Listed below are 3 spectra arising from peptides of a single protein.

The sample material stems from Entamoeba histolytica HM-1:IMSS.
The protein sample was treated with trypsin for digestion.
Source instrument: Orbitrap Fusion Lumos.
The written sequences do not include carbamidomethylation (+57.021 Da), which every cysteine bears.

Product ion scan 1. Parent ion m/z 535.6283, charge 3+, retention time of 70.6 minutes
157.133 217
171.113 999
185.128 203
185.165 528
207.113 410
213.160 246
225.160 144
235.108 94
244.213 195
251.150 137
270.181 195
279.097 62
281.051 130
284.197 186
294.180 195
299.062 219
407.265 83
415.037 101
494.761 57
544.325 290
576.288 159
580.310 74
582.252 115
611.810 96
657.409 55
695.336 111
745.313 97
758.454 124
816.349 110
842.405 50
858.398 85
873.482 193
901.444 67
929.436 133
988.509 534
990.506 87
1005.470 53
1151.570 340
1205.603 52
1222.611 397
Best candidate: VAVIAYDDTIHLFK [confident, 99%]
Fragment matches: [(171.113, "b2"), (988.509, "y8"), (185.165, "int. VI-28"), (207.113, "int. AY-28"), (1222.611, "y10"), (1151.570, "y9"), (544.325, "y4"), (213.160, "int. VI"), (157.133, "int. IA-28"), (185.128, "int. IA"), (270.181, "b3"), (294.180, "y2"), (873.482, "y7"), (284.197, "int. AVI"), (576.288, "y9^2"), (251.150, "int. IH"), (758.454, "y6"), (611.810, "y10^2"), (235.108, "int. AY"), (407.265, "y3"), (279.097, "int. YD"), (494.761, "y8^2"), (657.409, "y5")]

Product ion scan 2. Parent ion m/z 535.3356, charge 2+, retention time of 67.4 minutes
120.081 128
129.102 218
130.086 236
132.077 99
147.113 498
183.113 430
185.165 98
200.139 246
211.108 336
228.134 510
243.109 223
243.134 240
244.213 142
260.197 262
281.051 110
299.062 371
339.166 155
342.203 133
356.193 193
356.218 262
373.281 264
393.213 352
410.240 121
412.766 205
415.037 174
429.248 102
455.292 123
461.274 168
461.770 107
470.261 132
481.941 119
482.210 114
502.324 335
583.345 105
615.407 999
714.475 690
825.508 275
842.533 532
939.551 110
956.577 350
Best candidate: LNQVLELIK [confident, 99%]
Fragment matches: [(615.407, "y5"), (714.475, "y6"), (842.533, "y7"), (228.134, "b2"), (147.113, "y1"), (956.577, "y8"), (211.108, "b2-17"), (502.324, "y4"), (825.508, "y7-17"), (373.281, "y3"), (260.197, "y2"), (356.218, "int. LEL"), (200.139, "a2"), (243.134, "int. LE"), (130.086, "y1-17"), (243.109, "int. NQ"), (129.102, "y1-18"), (412.766, "y7-18^2"), (356.193, "b3"), (339.166, "b3-17"), (342.203, "int. VLE"), (470.261, "int. QVLE"), (939.551, "y8-17")]

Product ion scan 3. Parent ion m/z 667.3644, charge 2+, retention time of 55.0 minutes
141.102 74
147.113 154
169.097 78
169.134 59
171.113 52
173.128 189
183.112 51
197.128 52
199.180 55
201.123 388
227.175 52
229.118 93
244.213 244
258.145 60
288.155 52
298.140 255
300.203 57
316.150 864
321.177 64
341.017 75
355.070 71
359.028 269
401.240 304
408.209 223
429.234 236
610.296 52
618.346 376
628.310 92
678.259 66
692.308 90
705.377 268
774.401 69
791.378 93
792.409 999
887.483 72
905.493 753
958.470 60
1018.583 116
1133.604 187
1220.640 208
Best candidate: ISDIISSPISSSK [confident, 99%]
Fragment matches: [(792.409, "y8"), (316.150, "b3"), (905.493, "y9"), (201.123, "b2"), (618.346, "y6"), (401.240, "a4"), (705.377, "y7"), (298.140, "b3-18"), (429.234, "b4"), (408.209, "y4"), (1220.640, "y12"), (173.128, "a2"), (1133.604, "y11"), (147.113, "y1"), (1018.583, "y10"), (229.118, "int. DI"), (887.483, "y9-18"), (774.401, "y8-18"), (321.177, "y3"), (199.180, "int. II-28"), (288.155, "a3"), (227.175, "int. II"), (183.112, "b2-18")]

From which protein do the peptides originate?
SEC-24 protein, putative (EHI_148630, A0A8U0WPP6).

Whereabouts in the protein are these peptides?
VAVIAYDDTIHLFK (165-178), LNQVLELIK (210-218), ISDIISSPISSSK (368-380).

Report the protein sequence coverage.
Of 647 residues, they cover 36 (6%).